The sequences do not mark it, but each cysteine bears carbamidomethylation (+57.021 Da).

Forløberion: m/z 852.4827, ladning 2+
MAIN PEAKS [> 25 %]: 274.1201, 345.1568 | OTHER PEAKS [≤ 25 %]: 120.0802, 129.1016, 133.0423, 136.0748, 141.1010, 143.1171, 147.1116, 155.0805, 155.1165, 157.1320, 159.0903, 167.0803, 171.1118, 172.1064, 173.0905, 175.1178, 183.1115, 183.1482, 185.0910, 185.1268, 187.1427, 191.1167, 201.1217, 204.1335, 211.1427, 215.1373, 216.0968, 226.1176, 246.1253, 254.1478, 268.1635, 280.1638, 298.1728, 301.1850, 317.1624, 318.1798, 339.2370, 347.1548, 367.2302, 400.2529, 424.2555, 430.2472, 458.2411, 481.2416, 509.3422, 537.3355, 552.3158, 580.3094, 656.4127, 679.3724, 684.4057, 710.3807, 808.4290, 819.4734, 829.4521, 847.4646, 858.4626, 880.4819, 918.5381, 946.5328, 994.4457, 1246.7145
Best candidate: CLAIPGLVGLFYVPGK - 99%
Formula: C82H130N18O19S | Monoisotopic mass: 1702.9480 Da | Share of listed intensity explained: 75% | Backbone bonds with an ion: 9 of 15 | Source protein: CDP-diacylglycerol--glycerol-3-phosphate 3-phosphatidyltransferase (PTTT1_LOCUS1565, A0A8J9WYI0) | Residues: 10-25 | Order not shown by the fragments: C1-L2, P5-V8, G9-L10, F11-Y12
Peak assignments: 120.08 = Imm-F; 129.10 = y1-H2O; 133.04 = a1; 136.07 = Imm-Y; 143.12 = GL-CO internal; 147.11 = y1; 155.08 = PG internal; 157.13 = LA-CO internal; 171.11 = GL internal; 183.15 = IP-CO internal; 185.13 = LA internal; 204.13 = y2; 211.14 = IP internal; 246.13 = a2; 254.15 = VPG internal; 268.16 = IPG internal; 274.12 = b2; 301.19 = y3; 317.16 = a3; 318.18 = GLF internal; 345.16 = b3; 367.23 = PGLV internal; 400.25 = y4; 424.26 = PGLVG internal; 430.25 = a4; 458.24 = b4; 481.24 = GLFY internal; 537.34 = PGLVGL internal; 710.38 = y6; 880.48 = y8; 1246.71 = y12

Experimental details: Sampled organism(s): Phaeodactylum tricornutum. Enzyme used for proteolysis: trypsin. Instrument: Q Exactive Plus.